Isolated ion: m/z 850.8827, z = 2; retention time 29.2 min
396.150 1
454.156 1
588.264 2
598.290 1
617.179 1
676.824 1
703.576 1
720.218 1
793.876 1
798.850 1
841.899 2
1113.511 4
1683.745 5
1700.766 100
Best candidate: DNTTGVDHTWNGVER - uncertain, 60%
Observed mass: 1699.751 Da
Peak identities:
| m/z | ion |
|---|---|
| 1700.766 | precursor |
| 1113.511 | y9 |
| 588.264 | b6 |
| 598.290 | y10-NH3^2 |
| 676.824 | y12-H2O^2 |

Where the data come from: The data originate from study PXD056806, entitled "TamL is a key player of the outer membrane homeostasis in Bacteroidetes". The material is from Flavobacterium johnsoniae. Sample conditions: medium: CYE medium. Proteolysis was carried out with trypsin. Data were collected on timsTOF Pro.